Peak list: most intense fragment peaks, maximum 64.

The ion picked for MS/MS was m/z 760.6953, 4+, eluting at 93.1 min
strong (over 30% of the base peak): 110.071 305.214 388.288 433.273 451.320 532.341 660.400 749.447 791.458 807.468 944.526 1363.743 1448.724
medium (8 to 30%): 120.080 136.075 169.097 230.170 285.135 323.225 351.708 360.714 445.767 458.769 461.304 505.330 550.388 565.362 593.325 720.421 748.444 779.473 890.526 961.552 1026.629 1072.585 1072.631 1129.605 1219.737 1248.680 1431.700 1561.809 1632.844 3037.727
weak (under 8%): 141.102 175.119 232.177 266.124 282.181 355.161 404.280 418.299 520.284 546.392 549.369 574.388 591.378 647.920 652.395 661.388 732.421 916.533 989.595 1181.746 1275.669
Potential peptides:
1. [+304.2071]-QVQFHQGFGDLAILK[+304.2071]PSNK[+304.2071] [99%]
PTMs: a TMTpro tag on the N-terminus, a TMTpro tag on K15 and a TMTpro tag on K19; Chemical formula: C121[13C]21H226N30[15N]6O36; Error: +1.1 ppm; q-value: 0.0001; Protein's organism: Mus musculus; Precursor neutral mass: 3038.752 Da
Ion assignments: imm. H = 110.071 | imm. F = 120.080 | int HQ = 266.124 | int FH = 285.135 | intact tag = 305.214 | b1 = 433.273 | y1 = 451.320 | b2 = 532.341 | int LK[+304.2071] = 546.392 | y2 = 565.362 | y5++ = 591.378 | y6++ = 647.920 | y3 = 652.395 | b3 = 660.400 | y4-NH3 = 732.421 | y4 = 749.447 | a4 = 779.473 | b4 = 807.468 | a5 = 916.533 | b5 = 944.526 | b6 = 1072.585 | b7 = 1129.605 | y5 = 1181.746 | b10-NH3 = 1431.700 | b10 = 1448.724 | b11 = 1561.809 | b12 = 1632.844

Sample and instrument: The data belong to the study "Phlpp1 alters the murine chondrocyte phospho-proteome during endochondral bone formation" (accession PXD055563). The sample under study is from Mus musculus. Sample details: material: chondrocytes; extract: total protein (unenriched); fraction: 07. Digestion protease: trypsin. Measured on Orbitrap Fusion Lumos.